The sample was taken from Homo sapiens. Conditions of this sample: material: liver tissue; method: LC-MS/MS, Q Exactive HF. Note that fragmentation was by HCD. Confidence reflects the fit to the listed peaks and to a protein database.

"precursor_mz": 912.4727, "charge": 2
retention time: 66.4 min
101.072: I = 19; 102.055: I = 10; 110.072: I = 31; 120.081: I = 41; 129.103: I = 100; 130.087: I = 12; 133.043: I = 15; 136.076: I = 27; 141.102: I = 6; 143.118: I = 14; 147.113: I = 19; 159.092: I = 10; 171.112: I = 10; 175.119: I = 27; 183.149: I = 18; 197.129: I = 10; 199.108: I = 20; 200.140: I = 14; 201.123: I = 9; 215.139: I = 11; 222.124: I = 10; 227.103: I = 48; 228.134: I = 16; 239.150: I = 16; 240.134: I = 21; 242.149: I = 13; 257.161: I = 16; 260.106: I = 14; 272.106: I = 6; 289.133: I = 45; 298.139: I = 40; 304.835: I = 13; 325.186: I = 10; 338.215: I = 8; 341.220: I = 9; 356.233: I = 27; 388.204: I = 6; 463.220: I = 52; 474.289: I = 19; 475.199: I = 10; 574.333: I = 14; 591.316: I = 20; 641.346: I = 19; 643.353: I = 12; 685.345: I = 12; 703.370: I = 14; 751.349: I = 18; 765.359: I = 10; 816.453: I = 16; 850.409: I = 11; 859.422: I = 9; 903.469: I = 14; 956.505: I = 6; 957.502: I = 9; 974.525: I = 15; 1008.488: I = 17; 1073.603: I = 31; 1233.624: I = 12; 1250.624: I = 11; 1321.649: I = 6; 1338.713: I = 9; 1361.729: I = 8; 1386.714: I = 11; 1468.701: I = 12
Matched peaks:
463.220: y4
591.316: y5
751.349: y6
850.409: y7
1008.488: y9
1250.624: y11
1321.649: y12
1468.701: y13
257.161: b2
356.233: b3
574.333: b5
703.370: b6
816.453: b7
974.525: b9
1073.603: b10
1233.624: b11
1361.729: b12
239.150: b2-H2O
240.134: b2-NH3
338.215: b3-H2O
956.505: b9-H2O
957.502: b9-NH3
903.469: precursor-H2O 2+
298.139: internal PEA
388.204: internal VC[+57.0215]K
101.072: Q immonium
102.055: E immonium
120.081: F immonium
133.043: C(cam) immonium
Call: KQVFAELSAVC[+57.0215]KPEAF - high, 99%
Formula: C83H130N20O24S
Calculated mass: 1822.9288 Da
Precursor error: +1.1 ppm
Bond coverage: 10 of 15
Protein match: Peroxisomal bifunctional enzyme (EHHADH, Q08426)
Residues: 390-405
Protein's organism: Homo sapiens
Precursor neutral mass: 1822.931 Da
Residues the ladder does not order: K1-Q2, S8-A9, P13-F16